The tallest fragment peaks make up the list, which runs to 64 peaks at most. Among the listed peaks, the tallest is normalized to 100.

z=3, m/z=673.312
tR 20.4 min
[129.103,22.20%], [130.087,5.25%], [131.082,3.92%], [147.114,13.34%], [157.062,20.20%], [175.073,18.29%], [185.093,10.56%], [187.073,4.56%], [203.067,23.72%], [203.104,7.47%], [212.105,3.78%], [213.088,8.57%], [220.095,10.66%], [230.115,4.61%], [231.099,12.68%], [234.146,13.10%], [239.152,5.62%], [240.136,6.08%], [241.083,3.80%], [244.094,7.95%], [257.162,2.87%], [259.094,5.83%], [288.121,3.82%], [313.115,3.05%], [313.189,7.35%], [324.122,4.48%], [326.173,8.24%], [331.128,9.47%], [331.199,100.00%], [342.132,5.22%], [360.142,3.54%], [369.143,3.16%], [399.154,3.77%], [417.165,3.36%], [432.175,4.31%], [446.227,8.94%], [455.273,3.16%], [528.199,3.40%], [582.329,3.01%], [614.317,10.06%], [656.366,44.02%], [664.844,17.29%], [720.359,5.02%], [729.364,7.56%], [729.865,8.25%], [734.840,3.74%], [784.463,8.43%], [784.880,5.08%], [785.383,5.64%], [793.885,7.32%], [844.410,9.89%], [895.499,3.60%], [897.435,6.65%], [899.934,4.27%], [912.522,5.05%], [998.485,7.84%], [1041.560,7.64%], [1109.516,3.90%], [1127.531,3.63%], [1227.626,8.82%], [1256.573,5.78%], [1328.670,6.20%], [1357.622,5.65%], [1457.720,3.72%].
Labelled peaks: 147.114 y1 +K | 234.146 y2 +S | 331.199 y3 +P | 446.227 y4 +D | 656.366 y6 +PI | 784.463 y7 +K | 912.522 y8 +Q | 1041.560 y9 +E | 1227.626 y11 +GE | 614.317 y11++ | 1328.670 y12 +T | 664.844 y12++ | 1457.720 y13 +E | 729.364 y13++ | 793.885 y14++ +E | 844.410 y15++ +T | 203.067 b2 +SD | 331.128 b3 +Q | 432.175 b4 +T | 129.103 y1-H2O | 130.087 y1-NH3 | 313.189 y3-H2O | 895.499 y8-NH3 | 720.359 y13-H2O++ | 784.880 y14-H2O++ | 899.934 y16-NH3++ | 313.115 b3-H2O | 175.073 a2 | 185.093 internal PS | 187.073 internal GE | 203.104 internal TE-CO | 212.105 internal QT-H2O | 213.088 internal DP | 230.115 internal QT | 231.099 internal TE | 241.083 internal EE-H2O | 244.094 internal DQ | 257.162 internal QK | 259.094 internal EE | 288.121 internal ETG | 326.173 internal PID | 342.132 internal TEE-H2O | 360.142 internal TEE | 417.165 internal EETG | 729.865 y13++ M+1 | 785.383 y14-H2O++ M+1
Best candidate: SDQTEETGEEQKPIDPSK (99%)
Modifications: none
Calculated monoisotopic mass: 2016.9124 Da
Intensity explained: 83%
Bonds covered: 14 of 17
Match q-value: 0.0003
Measured neutral mass: 2016.914 Da
Termini: one end was not made by the enzyme
Stretches of unproven order: S1-D2, G8-E9, P13-I14

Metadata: The sample under study is from Trichoplusia ni. The sample: strain: High Five cells; material: purified recombinant human UBR4/KCMF1/CALM1 complex with copurified insect proteins; extract: HisTrap affinity and size-exclusion purification. Protease for the digest: trypsin. Fragmentation: HCD; instrument: Orbitrap Exploris 480.